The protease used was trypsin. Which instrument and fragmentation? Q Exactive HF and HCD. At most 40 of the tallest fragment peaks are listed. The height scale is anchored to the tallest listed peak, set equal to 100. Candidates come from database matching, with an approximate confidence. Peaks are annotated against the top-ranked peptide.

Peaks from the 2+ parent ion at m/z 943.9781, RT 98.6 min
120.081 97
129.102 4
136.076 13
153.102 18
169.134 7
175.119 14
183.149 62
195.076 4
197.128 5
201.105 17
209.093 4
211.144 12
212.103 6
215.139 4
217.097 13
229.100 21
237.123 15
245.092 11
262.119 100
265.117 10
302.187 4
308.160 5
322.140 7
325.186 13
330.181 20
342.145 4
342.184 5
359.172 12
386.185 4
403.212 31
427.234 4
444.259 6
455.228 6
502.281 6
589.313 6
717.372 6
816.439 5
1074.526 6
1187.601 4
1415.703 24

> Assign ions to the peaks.
175.119: y1 +R
403.212: y3 +PM
502.281: y4 +V
589.313: y5 +S
717.372: y6 +Q
816.439: y7 +V
1074.526: y9 +EE
1187.601: y10 +L
1415.703: y12 +PM
262.119: b2 +FN
359.172: b3 +P
386.185: y3-NH3
245.092: b2-NH3
342.145: b3-NH3
455.228: b4-NH3
169.134: internal VP-CO
183.149: internal PL-CO
197.128: internal VP
201.105: internal PM-CO
211.144: internal PL
212.103: internal NP
229.100: internal PM
325.186: internal NPL
342.184: internal LPM
120.081: imm(F)

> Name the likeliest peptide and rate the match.
1. FNPLPMLEEVQSVPMR (prob. 0.99)

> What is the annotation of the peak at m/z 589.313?
The peak at m/z 589.313 comes from y5, that is, the last 5 residues (SVPMR), charge 1+.

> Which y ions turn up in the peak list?
y1, y3, y4, y5, y6, y7, y9, y10 and y12.

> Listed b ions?
b2 and b3.